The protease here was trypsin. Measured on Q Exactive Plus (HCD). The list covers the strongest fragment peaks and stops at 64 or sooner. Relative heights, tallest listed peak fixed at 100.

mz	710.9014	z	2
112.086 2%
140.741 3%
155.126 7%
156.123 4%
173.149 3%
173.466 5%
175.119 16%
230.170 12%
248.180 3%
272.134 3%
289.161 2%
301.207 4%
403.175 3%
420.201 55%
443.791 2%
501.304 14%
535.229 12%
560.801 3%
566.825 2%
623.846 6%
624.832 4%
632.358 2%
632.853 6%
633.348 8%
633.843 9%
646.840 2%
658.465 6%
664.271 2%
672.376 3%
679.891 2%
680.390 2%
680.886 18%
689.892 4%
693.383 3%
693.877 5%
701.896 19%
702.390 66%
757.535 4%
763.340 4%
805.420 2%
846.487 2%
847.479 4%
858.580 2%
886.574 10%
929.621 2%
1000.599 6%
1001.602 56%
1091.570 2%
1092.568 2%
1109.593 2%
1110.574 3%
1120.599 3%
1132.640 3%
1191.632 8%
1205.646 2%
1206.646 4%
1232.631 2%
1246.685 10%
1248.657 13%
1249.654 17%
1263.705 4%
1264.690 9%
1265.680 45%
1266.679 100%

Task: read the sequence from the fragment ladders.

A precursor at m/z 710.9014 with charge 2+ means a neutral mass of 1419.788 Da.

y-ion ladder, read starting at the C-terminus, from H2O plus a proton (19.018):
y1 175.119: +156.101 = R
y2 289.161: +114.042 = N
y3 420.201: +131.040 = M
y4 535.229: +115.028 = D
y5 664.271: +129.042 = E
y6 763.340: +99.069 = V
y7 1120.599: +357.259 = K(+229.16)
Step from the final y ion to the whole peptide (MH+): 300.20 = A with the terminal +229.16

The b-ion series, read from the N-terminus, with a start of 1.007 (one proton):
b1 301.207: +300.200 = A with the terminal +229.16
b2 658.465: +357.258 = K(+229.16)
b3 757.535: +99.070 = V
b4 886.574: +129.039 = E
b5 1001.602: +115.028 = D
b6 1132.640: +131.038 = M
b7 1246.685: +114.045 = N
The last b ion falls 156.10 short of MH+ minus water, which corresponds to R

Sequence matched: (+229.16)-AK(+229.16)VEDMNR (theoretical mass 1419.791 Da).

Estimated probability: 0.99
Marked peaks: 112.086 [immonium R-NH3], 175.119 [y1], 230.170 [tag ion], 272.134 [y2-NH3], 289.161 [y2], 301.207 [b1], 403.175 [y3-NH3], 420.201 [y3], 443.791 [b4^2], 501.304 [b5^2], 535.229 [y4], 560.801 [y7^2], 566.825 [b6^2], 623.846 [b7^2], 658.465 [b2], 664.271 [y5], 701.896 [p-H2O^2], 702.390 [p-NH3^2], 757.535 [b3], 763.340 [y6], 858.580 [a4], 886.574 [b4], 1001.602 [b5], 1120.599 [y7], 1132.640 [b6], 1246.685 [b7]